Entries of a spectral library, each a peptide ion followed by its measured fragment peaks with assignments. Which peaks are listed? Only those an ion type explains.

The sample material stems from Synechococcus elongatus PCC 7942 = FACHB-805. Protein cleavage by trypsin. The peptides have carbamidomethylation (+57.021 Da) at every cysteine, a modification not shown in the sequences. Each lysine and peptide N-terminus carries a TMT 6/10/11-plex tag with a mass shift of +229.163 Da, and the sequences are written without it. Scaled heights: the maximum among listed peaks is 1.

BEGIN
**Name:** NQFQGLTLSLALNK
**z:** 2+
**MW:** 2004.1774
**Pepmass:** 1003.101
m/e,abundance,annotation
1402.792,0.06,b_11
1258.794,0.08,y_10
1219.674,0.06,b_9 13C
1218.669,0.05,b_9
1131.639,0.05,b_8
1088.688,0.08,y_8
1018.553,0.11,b_7
995.087,0.10,precursor-NH3(2+) 13C
994.586,0.06,precursor-NH3(2+)
987.642,0.07,y_7
917.504,0.15,b_6
889.511,0.07,a_6
874.555,0.14,y_6
804.419,0.14,b_5
787.522,0.06,y_5
747.399,0.17,b_4
719.403,0.07,a_4
674.442,0.15,y_4
619.340,0.16,b_3
603.404,0.13,y_3
591.346,0.12,a_3
490.319,0.19,y_2
472.272,0.24,b_2
444.277,0.14,a_2
376.276,0.29,y_1
344.213,0.22,b_1
316.219,0.05,a_1
230.170,1.00,tag ion
120.081,0.14,imm. F
END
Estimated probability: 0.99

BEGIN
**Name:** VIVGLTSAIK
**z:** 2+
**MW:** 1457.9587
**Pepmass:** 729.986
m/e,abundance,annotation
1130.737,0.09,y_9
1083.701,0.07,b_9
1017.651,0.09,y_8
970.613,0.08,b_8
918.583,0.15,y_7
748.477,0.08,y_5
720.981,0.04,precursor-H2O(2+)
711.496,0.07,b_5
647.429,0.07,y_4
598.413,0.10,b_4
560.398,0.05,y_3
543.371,0.07,y_3-NH3
541.392,0.12,b_3
489.360,0.16,y_2
442.323,0.21,b_2
376.276,0.41,y_1
329.239,0.35,b_1
301.244,0.17,a_1
230.170,1.00,tag ion
END
Estimated probability: 0.99

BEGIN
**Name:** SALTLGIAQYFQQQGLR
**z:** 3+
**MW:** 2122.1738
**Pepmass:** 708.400
m/e,abundance,annotation
1238.628,0.09,y_10
1167.592,0.13,y_9
1150.566,0.06,y_9-NH3
1084.655,0.04,b_9
1039.532,0.22,y_8
956.598,0.09,b_8
885.561,0.14,b_7
876.469,0.33,y_7
857.567,0.04,a_7
772.477,1.00,b_6
729.400,0.17,y_6
715.456,0.17,b_5
712.373,0.06,y_6-NH3
697.444,0.05,b_5-H2O
687.460,0.03,a_5
602.372,0.46,b_4
601.341,0.11,y_5
584.361,0.16,b_4-H2O
584.316,0.04,y_5-NH3
501.324,0.23,b_3
473.328,0.05,a_3
473.283,0.09,y_4
456.257,0.05,y_4-NH3
388.240,0.13,b_2
345.225,0.11,y_3
317.203,0.04,b_1
292.129,0.03,internal-QY
276.135,0.06,internal-FQ
264.134,0.03,internal-QY-CO
257.124,0.06,internal-QQ
230.171,0.25,tag ion
200.103,0.11,internal-AQ
175.119,0.27,y_1
171.113,0.07,internal-LG
158.093,0.06,y_1-NH3
143.118,0.09,internal-LG-CO
136.076,0.25,imm. Y
120.081,0.37,imm. F
112.087,0.03,imm. R-NH3
END
Estimated probability: 0.99

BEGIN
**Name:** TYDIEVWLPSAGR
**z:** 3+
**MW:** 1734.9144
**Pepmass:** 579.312
m/e,abundance,annotation
950.503,0.28,b_6
922.506,0.06,a_6
885.495,0.07,y_8
851.435,0.83,b_5
823.439,0.13,a_5
786.426,0.21,y_7
722.391,0.26,b_4
703.352,0.06,y_12(2+)
609.308,0.73,b_3
600.347,0.20,y_6
494.282,0.06,b_2
487.263,1.00,y_5
470.236,0.12,y_5-NH3
469.252,0.07,y_5-H2O
390.210,0.16,y_4
331.218,0.08,b_1
303.177,0.06,y_3
286.153,0.05,y_3-NH3
244.135,0.10,y_5(2+)
232.141,0.08,y_2
230.170,0.55,tag ion
215.114,0.11,y_2-NH3
185.092,0.07,internal-PS
175.119,0.31,y_1
159.092,0.85,imm. W
158.093,0.13,y_1-NH3
157.097,0.05,internal-PS-CO
136.076,0.10,imm. Y
112.087,0.10,imm. R-NH3
END
Estimated probability: 0.99

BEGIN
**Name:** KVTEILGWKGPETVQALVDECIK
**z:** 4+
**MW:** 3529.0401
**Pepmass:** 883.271
m/e,abundance,annotation
1269.767,0.08,b_17(2+)
1213.226,0.29,b_16(2+)
1177.715,0.25,b_15(2+)
1176.652,0.18,y_8
1142.756,0.10,b_6
1113.678,0.27,b_14(2+)
1105.613,0.21,y_7
1064.144,0.24,b_13(2+)
1029.672,0.11,b_5
1013.620,0.18,b_12(2+)
992.530,0.61,y_6
916.587,0.10,b_4
900.571,0.15,b_10(2+)
893.461,0.94,y_5
872.061,0.38,b_9(2+)
809.153,0.31,b_16(3+)
785.475,0.64,b_15(3+)
778.434,0.43,y_4
760.423,0.12,y_4-H2O
742.788,0.27,b_14(3+)
709.765,0.50,b_13(3+)
676.083,0.25,b_12(3+)
649.391,0.49,y_3
600.717,0.09,b_10(3+)
600.393,0.18,b_7(2+)
587.429,0.09,b_1
581.710,0.17,b_9(3+)
571.882,0.34,b_6(2+)
515.340,0.35,b_5(2+)
489.360,0.44,y_2
458.798,0.43,b_4(2+)
376.276,1.00,y_1
230.171,0.88,tag ion
227.103,0.09,internal-PE
200.103,0.09,internal-QA
159.092,0.14,imm. W
133.043,0.08,imm. C(cam)
END
Estimated probability: 0.99